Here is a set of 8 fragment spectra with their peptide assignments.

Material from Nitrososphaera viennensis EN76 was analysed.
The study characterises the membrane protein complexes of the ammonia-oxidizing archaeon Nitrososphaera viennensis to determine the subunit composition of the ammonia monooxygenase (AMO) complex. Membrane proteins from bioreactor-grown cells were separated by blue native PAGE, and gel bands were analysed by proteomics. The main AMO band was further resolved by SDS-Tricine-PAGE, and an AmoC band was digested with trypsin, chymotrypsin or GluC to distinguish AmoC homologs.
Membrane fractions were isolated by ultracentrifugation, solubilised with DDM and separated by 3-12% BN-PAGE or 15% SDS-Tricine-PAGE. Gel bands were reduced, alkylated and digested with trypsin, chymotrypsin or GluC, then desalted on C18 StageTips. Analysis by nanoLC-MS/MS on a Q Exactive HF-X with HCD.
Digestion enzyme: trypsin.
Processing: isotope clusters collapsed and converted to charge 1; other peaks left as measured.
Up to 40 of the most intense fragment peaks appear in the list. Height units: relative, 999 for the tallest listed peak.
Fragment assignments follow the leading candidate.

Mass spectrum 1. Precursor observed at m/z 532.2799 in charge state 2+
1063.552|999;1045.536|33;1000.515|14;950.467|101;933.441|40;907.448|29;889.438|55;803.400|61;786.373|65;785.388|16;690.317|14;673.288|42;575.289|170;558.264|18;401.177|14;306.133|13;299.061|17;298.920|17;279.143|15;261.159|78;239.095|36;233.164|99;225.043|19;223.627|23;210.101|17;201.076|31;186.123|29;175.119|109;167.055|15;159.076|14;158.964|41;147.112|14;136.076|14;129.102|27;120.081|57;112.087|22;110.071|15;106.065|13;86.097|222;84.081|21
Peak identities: 175.119: y1 | 575.289: y4 | 690.317: y5 | 803.400: y6 | 950.467: y7 | 261.159: b2 | 889.438: b7 | 558.264: y4-17 | 279.143: y4-18^2+ | 673.288: y5-17 | 785.388: y6-18 | 786.373: y6-17 | 933.441: y7-17 | 233.164: a2 | 1063.552: prec | 401.177: internal DER | 86.097: imm(L/I) | 112.087: imm(R-17) | 120.081: imm(F)
Best match: IFLDERDR
Conf.: 99%

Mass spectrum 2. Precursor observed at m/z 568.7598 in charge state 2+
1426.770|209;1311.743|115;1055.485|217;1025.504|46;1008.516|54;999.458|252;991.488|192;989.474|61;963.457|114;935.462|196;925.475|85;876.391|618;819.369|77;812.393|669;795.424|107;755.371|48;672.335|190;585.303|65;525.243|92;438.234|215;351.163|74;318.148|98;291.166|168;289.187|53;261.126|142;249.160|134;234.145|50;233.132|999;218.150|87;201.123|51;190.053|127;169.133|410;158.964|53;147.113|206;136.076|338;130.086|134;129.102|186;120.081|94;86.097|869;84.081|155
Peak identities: 147.113: y1 | 234.145: y2 | 291.166: y3 | 438.234: y4 | 585.303: y5 | 672.335: y6 | 819.369: y7 | 876.391: y8 | 989.474: y9 | 261.126: b2 | 318.148: b3 | 129.102: y1-18 | 130.086: y1-17 | 755.371: y7-64 | 812.393: y8-64 | 925.475: y9-64 | 233.132: a2 | 84.081: imm(K-17) | 86.097: imm(L/I) | 120.081: imm(F)
Best match: M[Oxidation]IGM[Oxidation]SFFGSK
Conf.: 99%

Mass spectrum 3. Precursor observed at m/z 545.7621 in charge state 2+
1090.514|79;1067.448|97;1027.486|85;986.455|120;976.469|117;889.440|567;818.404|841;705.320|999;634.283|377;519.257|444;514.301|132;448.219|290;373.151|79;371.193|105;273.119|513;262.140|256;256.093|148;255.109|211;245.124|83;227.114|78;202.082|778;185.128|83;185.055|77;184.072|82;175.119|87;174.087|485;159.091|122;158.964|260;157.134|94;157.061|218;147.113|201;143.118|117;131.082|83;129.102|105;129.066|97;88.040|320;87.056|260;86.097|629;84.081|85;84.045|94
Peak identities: 147.113: y1 | 262.140: y2 | 448.219: y3 | 519.257: y4 | 634.283: y5 | 705.320: y6 | 818.404: y7 | 889.440: y8 | 976.469: y9 | 202.082: b2 | 273.119: b3 | 129.102: y1-18 | 184.072: b2-18 | 185.055: b2-17 | 255.109: b3-18 | 256.093: b3-17 | 87.056: a1 | 174.087: a2 | 245.124: a3 | 1090.514: prec | 157.134: internal AL-28 | 185.128: internal AL | 371.193: internal ALAD | 373.151: internal DAW | 84.081: imm(K-17) | 86.097: imm(L/I) | 88.040: imm(D) | 159.091: imm(W)
Best match: NSALADAWDK
Conf.: 99%

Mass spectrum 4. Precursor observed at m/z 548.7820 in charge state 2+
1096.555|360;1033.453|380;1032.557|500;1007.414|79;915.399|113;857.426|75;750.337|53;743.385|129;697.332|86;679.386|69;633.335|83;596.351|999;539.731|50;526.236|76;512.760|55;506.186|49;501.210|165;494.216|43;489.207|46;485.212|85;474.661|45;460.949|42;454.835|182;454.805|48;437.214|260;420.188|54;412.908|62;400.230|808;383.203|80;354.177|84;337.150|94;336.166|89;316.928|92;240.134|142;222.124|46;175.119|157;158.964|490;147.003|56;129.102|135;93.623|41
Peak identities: 175.119: y1 | 400.230: y3 | 596.351: y5 | 743.385: y6 | 857.426: y7 | 240.134: b2 | 354.177: b3 | 501.210: b4 | 697.332: b6 | 383.203: y3-17 | 679.386: y6-64 | 222.124: b2-18 | 336.166: b3-18 | 337.150: b3-17 | 437.214: b4-64 | 633.335: b6-64 | 1096.555: prec
Best match: [Gln->pyro-Glu]-QKNM[Oxidation]PVPQR
Conf.: 99%

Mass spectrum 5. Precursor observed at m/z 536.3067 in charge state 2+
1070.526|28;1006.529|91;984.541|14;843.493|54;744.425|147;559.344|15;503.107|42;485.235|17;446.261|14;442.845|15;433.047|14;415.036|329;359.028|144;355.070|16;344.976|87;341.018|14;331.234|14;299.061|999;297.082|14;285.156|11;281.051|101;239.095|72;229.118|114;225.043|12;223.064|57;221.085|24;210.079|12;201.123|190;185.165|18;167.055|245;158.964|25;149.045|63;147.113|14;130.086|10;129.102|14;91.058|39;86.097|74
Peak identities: 147.113: y1 | 331.234: y3 | 446.261: y4 | 559.344: y5 | 744.425: y7 | 843.493: y8 | 229.118: b2 | 129.102: y1-18 | 130.086: y1-17 | 201.123: a2 | 285.156: internal VGQ | 86.097: imm(L/I)
Best match: DLVGQIDAIK
Conf.: 99%

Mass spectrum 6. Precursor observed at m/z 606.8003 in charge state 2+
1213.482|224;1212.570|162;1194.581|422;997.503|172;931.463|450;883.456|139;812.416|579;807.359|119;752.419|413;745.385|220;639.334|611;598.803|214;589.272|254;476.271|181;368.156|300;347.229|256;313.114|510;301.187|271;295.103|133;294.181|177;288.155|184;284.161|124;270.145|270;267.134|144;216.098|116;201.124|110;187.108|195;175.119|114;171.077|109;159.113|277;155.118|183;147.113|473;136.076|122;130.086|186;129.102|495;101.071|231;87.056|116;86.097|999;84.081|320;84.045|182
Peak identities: 147.113: y1 | 347.229: y3 | 476.271: y4 | 639.334: y5 | 752.419: y6 | 883.456: y7 | 997.503: y8 | 216.098: b2 | 129.102: y1-18 | 130.086: y1-17 | 313.114: b3-17 | 101.071: a1 | 201.124: internal SI | 84.045: imm(E-18) | 84.081: imm(K-17) | 86.097: imm(L/I) | 87.056: imm(N) | 136.076: imm(Y)
Best match: QSNMLYESIK
Conf.: 99%

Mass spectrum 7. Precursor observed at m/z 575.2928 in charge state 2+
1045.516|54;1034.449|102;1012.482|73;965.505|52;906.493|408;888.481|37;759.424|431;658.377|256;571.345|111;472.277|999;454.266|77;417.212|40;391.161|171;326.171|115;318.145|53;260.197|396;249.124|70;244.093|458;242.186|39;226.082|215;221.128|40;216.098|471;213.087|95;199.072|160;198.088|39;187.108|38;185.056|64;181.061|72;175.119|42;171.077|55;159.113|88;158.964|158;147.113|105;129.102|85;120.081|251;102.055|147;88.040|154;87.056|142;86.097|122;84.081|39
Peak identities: 147.113: y1 | 260.197: y2 | 472.277: y4 | 571.345: y5 | 658.377: y6 | 759.424: y7 | 906.493: y8 | 244.093: b2 | 391.161: b3 | 129.102: y1-18 | 242.186: y2-18 | 454.266: y4-18 | 888.481: y8-18 | 226.082: b2-18 | 87.056: a1 | 216.098: a2 | 159.113: internal SV-28 | 187.108: internal SV | 213.087: internal PD | 221.128: internal FT-28 | 249.124: internal FT | 326.171: internal PDL | 84.081: imm(K-17) | 86.097: imm(L/I) | 88.040: imm(D) | 102.055: imm(E) | 120.081: imm(F)
Best match: NEFTSVPDLK
Conf.: 99%

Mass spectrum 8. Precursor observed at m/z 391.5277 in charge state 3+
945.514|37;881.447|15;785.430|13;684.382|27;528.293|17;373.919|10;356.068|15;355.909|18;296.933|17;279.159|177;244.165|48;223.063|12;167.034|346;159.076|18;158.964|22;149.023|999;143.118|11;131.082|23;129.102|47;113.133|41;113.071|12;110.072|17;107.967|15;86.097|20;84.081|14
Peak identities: 244.165: y2 | 528.293: y4 | 684.382: y6 | 785.430: y7 | 159.076: b2 | 129.102: y1-18 | 131.082: a2 | 84.081: imm(K-17) | 110.072: imm(H)
Best match: ASDNTGVFHPK
Conf.: 90%